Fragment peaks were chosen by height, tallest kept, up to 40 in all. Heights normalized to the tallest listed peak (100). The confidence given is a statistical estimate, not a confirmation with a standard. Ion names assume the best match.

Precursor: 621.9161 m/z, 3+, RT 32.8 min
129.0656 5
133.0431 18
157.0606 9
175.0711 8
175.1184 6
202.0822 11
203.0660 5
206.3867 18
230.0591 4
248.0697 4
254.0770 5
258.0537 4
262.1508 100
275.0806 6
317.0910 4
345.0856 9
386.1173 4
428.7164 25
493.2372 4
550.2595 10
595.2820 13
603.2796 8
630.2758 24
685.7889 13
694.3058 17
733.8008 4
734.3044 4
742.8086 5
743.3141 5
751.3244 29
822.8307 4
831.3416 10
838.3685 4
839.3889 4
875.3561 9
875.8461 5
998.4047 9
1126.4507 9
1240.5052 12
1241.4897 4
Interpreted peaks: {"y(1) +R": 175.1184, "y(2) +S": 262.1508, "y(7)^2": 428.7164, "y(8)^2 +E": 493.2372, "y(9)^2 +N": 550.2595, "y(10)^2 +C(cam)": 630.2758, "y(11)^2 +Q": 694.3058, "y(12)^2 +N": 751.3244, "y(13)^2 +C(cam)": 831.3416, "b(2) +N(deam)S": 203.0660, "y(11)-17^2": 685.7889, "y(12)-17^2": 742.8086, "y(13)-17^2": 822.8307, "b(3)-18": 345.0856, "a(2)": 175.0711, "int. SC(cam)-18": 230.0591, "int. SC(cam)": 248.0697, "int. C(cam)N": 275.0806, "int. PRPED": 595.2820, "imm. C(cam)": 133.0431, "y(12)-17^2+i": 743.3141}
Putative peptide: N(deam)SC(cam)NQC(cam)NEPRPEDSR
Certainty: high
Modified residues: deamidation on N1, carbamidomethylation on C3 and carbamidomethylation on C6; Elemental formula: C69H110N26O31S2; Theoretical neutral mass: 1862.7272 Da; Error: -0.4 ppm; Explained intensity: 71%; Source protein: TATA-binding protein-associated factor 2N (TAF15, Q92804); Observed mass: 1862.726 Da; Residues the ladder does not order: N1-S2, P9-D13

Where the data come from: The sample derives from Homo sapiens. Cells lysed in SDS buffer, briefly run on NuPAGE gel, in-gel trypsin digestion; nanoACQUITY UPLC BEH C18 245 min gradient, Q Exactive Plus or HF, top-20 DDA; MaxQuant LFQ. Sample conditions: strain: OVISE; material: cultured cells; genotype: ARID1A mutant with tet-inducible wild-type ARID1A; treatment: vehicle (DMSO); time: 96 h; medium: RPMI 1640 with 10% fetal calf serum. Enzyme used for proteolysis: trypsin. The spectra were recorded with HCD fragmentation.